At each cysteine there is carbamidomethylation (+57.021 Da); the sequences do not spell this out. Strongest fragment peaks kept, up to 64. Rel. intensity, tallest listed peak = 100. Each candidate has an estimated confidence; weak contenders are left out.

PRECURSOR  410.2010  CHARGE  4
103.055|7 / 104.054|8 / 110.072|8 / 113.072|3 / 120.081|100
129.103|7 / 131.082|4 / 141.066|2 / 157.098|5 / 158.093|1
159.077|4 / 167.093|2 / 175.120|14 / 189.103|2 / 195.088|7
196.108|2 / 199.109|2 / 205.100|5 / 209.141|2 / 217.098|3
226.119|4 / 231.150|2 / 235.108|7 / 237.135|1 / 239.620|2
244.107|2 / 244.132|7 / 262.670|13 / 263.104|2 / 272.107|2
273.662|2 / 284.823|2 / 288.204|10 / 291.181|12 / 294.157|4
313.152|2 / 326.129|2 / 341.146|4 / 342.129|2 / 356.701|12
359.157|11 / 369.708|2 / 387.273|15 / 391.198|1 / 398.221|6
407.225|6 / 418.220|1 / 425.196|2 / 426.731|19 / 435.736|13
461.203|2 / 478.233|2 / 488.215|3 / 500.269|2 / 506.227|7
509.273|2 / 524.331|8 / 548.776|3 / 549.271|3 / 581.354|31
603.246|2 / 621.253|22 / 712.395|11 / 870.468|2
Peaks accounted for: y1 175.120, y2 288.204, y3 387.273, y4 524.331, y4(2+) 262.670, y5 581.354, y5(2+) 291.181, y6 712.395, y6(2+) 356.701, y7(2+) 407.225, y8 870.468, y8(2+) 435.736, y9(2+) 509.273, b2 244.132, b3 359.157, b4 506.227, b5 621.253, y1-17 158.093, y7-18(2+) 398.221, y8-18(2+) 426.731, y9-18(2+) 500.269, b2-18 226.119, b3-18 341.146, b3-17 342.129, b4-18 488.215, b5-18 603.246, a4 478.233, GT-28 internal 131.082, GT-18 internal 141.066, GT internal 159.077, GH-28 internal 167.093, GH internal 195.088, HV-28 internal 209.141, DF-28 internal 235.108, HV internal 237.135, DF internal 263.104, GHV internal 294.157, MGH internal 326.129, MGHV internal 425.196, imm M 104.054, imm H 110.072, imm F 120.081
Candidates, best first: {"KDDFDFGTMGHVIR": "99%"}
Mods: none
Error: +4.9 ppm
Intensity explained: 86%
Cleavages seen: 12 of 13
Protein match: NAD(P) transhydrogenase, mitochondrial (NNT, Q13423)

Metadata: Species: Homo sapiens. The technique used to fragment the peptides was HCD.